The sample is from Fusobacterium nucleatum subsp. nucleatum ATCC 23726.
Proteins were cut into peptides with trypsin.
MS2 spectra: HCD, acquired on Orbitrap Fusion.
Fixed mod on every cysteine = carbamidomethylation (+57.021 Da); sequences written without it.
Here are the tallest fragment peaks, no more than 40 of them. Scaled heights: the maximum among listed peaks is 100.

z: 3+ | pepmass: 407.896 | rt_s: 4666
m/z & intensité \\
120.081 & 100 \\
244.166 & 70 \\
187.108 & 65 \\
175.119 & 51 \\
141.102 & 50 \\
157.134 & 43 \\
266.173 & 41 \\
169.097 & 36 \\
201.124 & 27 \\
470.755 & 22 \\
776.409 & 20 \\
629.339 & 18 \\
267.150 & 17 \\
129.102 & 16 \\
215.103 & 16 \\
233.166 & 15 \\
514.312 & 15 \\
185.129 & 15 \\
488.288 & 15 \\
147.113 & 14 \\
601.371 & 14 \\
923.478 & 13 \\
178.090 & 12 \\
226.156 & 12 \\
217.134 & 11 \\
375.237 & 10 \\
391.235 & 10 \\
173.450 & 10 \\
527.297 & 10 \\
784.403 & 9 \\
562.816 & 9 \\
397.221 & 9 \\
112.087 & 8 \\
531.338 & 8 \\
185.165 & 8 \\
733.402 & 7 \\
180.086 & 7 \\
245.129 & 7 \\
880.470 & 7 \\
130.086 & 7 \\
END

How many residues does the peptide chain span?
10 residues long.

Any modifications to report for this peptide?
The answer is no.

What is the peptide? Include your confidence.
* PAIFFDTVRR 99%

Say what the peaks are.
mz,ion
120.081,F immonium
175.119,y1+
141.102,a2+
157.134,int(AI-CO)
266.173,y4++
169.097,b2+
201.124,int(TV)
470.755,y7++
776.409,y6-NH3+
629.339,y5-NH3+
514.312,y4-NH3+
185.129,int(AI)
923.478,y7-NH3+
527.297,y8++
562.816,y9++
397.221,y6++
112.087,R-NH3 immonium
531.338,y4+

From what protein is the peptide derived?
Cysteine--tRNA ligase (cysS, Q8RIK9), residues 43 to 52.

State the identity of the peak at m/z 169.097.
mz=169.097; ion=b2+; description=the first 2 residues (PA), charge 1+

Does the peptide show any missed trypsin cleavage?
1, after R9.